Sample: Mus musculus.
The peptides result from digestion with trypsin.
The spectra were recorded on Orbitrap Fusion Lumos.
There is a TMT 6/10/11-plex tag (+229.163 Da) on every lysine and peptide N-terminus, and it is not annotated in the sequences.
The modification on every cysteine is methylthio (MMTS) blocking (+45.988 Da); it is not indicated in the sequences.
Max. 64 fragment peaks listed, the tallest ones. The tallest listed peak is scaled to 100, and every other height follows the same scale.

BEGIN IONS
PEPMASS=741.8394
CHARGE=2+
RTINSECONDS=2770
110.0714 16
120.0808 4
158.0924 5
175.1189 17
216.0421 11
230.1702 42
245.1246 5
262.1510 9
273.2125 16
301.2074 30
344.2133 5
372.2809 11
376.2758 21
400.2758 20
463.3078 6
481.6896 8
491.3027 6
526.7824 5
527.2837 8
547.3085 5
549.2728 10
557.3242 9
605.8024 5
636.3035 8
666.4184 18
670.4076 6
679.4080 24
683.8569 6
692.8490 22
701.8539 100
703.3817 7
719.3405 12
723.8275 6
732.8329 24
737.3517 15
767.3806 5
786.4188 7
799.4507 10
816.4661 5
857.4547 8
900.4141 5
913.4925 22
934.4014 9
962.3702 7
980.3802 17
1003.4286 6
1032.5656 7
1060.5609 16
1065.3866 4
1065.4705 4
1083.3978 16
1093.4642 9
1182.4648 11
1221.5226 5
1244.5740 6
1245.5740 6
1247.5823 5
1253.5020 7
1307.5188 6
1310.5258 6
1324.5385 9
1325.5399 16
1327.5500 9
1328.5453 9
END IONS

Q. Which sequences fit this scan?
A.
#1 AVCSTY(ph)LQSR [99%]

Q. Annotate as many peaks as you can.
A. 230.1702 (whole tag); 301.2074 (b1); 732.8329 (parent-H2O++); 692.8490 (parent-H3PO4++); 400.2758 (b2); 175.1189 (y1); 980.3802 (b6); 273.2125 (a1); 1083.3978 (y8); 737.3517 (b5); 719.3405 (b5-H2O); 372.2809 (a2); 1182.4648 (y9); 216.0421 (Y(ph) immonium); 549.2728 (b3); 934.4014 (y7); 262.1510 (y2); 1093.4642 (b7); 636.3035 (b4); 962.3702 (b6-H2O); 158.0924 (y1-NH3); 245.1246 (y2-NH3); 1221.5226 (b8); 1065.4705 (a7); 1065.3866 (y8-H2O)

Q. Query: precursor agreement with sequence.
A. Theory gives m/z 741.8378; the error is then +2.1 ppm.

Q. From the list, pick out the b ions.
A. b1, b2, b3, b4, b5, b6, b7 and b8.